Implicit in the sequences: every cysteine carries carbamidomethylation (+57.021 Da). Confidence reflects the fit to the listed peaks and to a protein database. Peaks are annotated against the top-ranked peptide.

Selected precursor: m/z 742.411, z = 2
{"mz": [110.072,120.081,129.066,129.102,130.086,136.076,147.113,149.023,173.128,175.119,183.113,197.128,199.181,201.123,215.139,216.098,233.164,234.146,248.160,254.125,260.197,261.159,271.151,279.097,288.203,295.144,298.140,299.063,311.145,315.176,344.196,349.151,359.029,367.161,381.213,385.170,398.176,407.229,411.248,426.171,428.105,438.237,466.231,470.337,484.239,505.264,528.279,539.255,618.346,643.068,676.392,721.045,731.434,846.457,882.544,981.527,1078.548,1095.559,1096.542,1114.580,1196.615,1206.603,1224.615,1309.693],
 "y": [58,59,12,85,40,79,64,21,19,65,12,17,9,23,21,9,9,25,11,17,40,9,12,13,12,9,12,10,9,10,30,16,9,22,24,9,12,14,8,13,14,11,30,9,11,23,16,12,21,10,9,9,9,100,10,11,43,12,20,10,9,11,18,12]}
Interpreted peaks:
m/z 110.07: imm H
m/z 129.10: y1-H2O
m/z 130.09: y1-NH3
m/z 136.08: imm Y
m/z 147.11: y1
m/z 216.10: int. SQ
m/z 254.13: b2-NH3
m/z 260.20: y2
m/z 271.15: b2
m/z 279.10: int. DY
m/z 505.26: b4
m/z 618.35: b5
m/z 731.43: b6
m/z 846.46: b7
m/z 1078.55: b9-H2O
m/z 1096.54: b9
m/z 1196.62: y10-NH3
m/z 1206.60: b10-H2O
m/z 1224.62: b10
Top candidate: NRPHLIDYSQLK, probability 0.90
Modifications: none
Intensity explained: 48%
Bond coverage: 8 of 11
Neutral mass: 1482.807 Da

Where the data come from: The sample under study is from Schistosoma mansoni. Sample conditions: material: male head; time: adult, 45 days after mouse infection; sex: male. Protein digestion was performed with trypsin.